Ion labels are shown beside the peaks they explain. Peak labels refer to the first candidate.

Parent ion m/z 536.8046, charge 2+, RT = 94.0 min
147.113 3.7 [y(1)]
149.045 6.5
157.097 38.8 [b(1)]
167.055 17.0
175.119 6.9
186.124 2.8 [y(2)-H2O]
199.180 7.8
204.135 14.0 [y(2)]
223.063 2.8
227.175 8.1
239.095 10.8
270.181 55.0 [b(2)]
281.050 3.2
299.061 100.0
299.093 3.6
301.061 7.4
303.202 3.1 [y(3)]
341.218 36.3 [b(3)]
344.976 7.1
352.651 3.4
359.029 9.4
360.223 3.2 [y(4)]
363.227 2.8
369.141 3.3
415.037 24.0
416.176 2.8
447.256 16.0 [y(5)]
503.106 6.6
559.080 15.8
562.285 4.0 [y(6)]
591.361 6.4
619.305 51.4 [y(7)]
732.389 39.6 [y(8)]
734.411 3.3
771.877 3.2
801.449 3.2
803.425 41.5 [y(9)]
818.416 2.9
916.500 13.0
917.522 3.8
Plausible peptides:
#1 (+43.01)-LLALGDSGVGK - near certain
Intensity explained: 52%; Source protein: Ras-related protein Rab-27B (RAB27B, O00194); Protein positions: 12-22; Neutral mass: 1071.595 Da

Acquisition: Sample from Homo sapiens. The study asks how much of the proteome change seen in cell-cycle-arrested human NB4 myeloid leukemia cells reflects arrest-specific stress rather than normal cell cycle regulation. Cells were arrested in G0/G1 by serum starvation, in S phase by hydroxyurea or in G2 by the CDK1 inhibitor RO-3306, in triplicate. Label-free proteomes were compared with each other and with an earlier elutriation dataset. Recorded for this sample: strain: NB4; material: cells; medium: RPMI-1640; method: label-free nanoLC-MS/MS, Q Exactive, Top10 HCD. Cleaved with trypsin. The technique used to fragment the peptides was HCD.